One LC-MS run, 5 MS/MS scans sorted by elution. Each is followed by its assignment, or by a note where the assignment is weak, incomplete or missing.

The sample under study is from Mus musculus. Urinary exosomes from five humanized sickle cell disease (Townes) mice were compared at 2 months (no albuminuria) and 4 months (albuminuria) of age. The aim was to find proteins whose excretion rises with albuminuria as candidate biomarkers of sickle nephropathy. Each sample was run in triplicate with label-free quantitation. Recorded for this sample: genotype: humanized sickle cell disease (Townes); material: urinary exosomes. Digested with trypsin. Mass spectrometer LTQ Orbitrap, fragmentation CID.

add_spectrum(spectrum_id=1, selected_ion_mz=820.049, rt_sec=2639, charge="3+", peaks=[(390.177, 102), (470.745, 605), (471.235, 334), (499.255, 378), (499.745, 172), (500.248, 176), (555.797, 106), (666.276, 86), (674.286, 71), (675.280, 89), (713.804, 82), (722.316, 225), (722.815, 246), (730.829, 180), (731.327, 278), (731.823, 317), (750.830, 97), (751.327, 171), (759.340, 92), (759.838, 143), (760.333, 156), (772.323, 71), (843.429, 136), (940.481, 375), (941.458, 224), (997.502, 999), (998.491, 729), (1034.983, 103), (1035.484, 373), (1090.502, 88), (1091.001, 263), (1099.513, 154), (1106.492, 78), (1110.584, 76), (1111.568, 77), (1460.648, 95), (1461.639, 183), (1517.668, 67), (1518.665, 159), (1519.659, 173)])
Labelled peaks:
y8: 843.429
y9 +P: 940.481
y9++: 470.745
y10 +G: 997.502
y10++: 499.255
y11 +I: 1110.584
y11++: 555.797
y19++: 1034.983
b3 +NFQ: 390.177
b12: 1461.639
b12++: 731.327
b13 +G: 1518.665
b13++: 759.838
y20-NH3++: 1090.502
b12-H2O++: 722.316
b12-NH3++: 722.815
b13-H2O++: 750.830
b13-NH3++: 751.327
b12++ isotope: 731.823
b13++ isotope: 760.333
b13 isotope: 1519.659
Best candidate: NFQN(deam)GKDQNDWIGPPNNNGVTK
Est. probability: 45%
Runners-up: NFQNGKDQN(deam)DWIGPPNNNGVTK [10%]
These differ only in where the modification sits.

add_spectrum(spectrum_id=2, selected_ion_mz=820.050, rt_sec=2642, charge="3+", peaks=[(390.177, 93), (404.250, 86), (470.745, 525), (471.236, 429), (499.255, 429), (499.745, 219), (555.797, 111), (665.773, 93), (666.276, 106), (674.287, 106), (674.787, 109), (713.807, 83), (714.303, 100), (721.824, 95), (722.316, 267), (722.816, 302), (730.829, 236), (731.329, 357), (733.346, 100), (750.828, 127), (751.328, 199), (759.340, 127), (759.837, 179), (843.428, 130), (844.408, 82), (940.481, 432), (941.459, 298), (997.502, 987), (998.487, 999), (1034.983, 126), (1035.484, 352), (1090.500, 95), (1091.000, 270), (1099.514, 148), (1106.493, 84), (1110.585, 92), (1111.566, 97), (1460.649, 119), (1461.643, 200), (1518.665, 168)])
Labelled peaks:
y4: 404.250
y8: 843.428
y9 +P: 940.481
y9++: 470.745
y10 +G: 997.502
y10++: 499.255
y11 +I: 1110.585
y11++: 555.797
y19++: 1034.983
b3 +NFQ: 390.177
b11++: 674.787
b12 +I: 1461.643
b12++: 731.329
b13 +G: 1518.665
b13++: 759.837
y20-NH3++: 1090.500
b11-H2O++: 665.773
b12-H2O++: 722.316
b12-NH3++: 722.816
b13-H2O++: 750.828
b13-NH3++: 751.328
b11-H2O++ isotope: 666.276
Best candidate: NFQN(deam)GKDQNDWIGPPNNNGVTK
Est. probability: 55%
Runners-up: NFQNGKDQNDWIGPPNNN(deam)GVTK [10%]; NFQNGKDQN(deam)DWIGPPNNNGVTK [10%]
These differ only in where the modification sits.

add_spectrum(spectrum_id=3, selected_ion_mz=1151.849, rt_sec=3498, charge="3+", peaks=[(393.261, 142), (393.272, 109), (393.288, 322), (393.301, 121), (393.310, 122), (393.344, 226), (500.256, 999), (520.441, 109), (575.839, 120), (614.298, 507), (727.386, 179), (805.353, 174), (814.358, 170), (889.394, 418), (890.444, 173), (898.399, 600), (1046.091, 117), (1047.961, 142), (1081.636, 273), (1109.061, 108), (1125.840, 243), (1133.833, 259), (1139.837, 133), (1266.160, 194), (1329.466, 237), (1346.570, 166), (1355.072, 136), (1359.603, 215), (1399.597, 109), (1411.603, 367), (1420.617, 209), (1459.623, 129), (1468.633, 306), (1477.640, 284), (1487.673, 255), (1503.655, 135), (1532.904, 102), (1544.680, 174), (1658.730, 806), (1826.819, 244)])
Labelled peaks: none
Best candidate: no peptide assigned

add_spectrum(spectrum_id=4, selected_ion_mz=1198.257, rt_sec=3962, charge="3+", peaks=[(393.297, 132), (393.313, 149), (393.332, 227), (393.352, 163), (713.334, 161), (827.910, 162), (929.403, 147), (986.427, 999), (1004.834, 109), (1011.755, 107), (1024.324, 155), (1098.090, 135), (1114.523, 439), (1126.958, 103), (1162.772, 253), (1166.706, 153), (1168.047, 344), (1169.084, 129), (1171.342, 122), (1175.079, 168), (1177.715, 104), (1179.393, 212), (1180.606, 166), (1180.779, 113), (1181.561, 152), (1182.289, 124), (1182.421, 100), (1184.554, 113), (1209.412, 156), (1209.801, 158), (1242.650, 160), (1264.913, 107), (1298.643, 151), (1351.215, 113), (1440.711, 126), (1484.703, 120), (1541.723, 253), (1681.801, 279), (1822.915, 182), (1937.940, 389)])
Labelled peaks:
y6: 713.334
y8 +SE: 929.403
y9 +G: 986.427
y10 +K: 1114.523
y12 +AI: 1298.643
y14 +GE: 1484.703
y15 +G: 1541.723
y16++ +L: 827.910
b15: 1822.915
b16 +D: 1937.940
Best candidate: WFSQGSRPFIFQEVIDLGGEAIKGSEYFGNGR as its M+1 isotope
Est. probability: 90%
Modified residues: none

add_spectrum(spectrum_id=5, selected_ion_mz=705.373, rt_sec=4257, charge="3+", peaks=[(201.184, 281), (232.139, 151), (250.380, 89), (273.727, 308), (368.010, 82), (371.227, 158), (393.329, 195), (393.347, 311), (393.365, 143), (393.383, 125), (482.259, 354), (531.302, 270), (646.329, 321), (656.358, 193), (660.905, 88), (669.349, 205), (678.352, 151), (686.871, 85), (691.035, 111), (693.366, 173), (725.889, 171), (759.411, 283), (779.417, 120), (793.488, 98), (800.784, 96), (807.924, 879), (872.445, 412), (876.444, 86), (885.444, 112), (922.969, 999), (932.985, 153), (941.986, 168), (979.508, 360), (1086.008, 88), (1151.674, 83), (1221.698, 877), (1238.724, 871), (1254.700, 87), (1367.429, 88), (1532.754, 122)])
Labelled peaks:
y2 +GR: 232.139
y4 +WI: 531.302
y5 +D: 646.329
y6 +L: 759.411
y14++: 779.417
y15++ +G: 807.924
y17++ +TE: 922.969
y18++ +I: 979.508
b3 +(carb)-LIT: 371.227
b6 +EGV: 656.358
b4-H2O: 482.259
Best candidate: (carb)-LITEGVDTLEGLALDWIGR
Est. probability: 90%
Modified residues: carbamylation on the N-terminus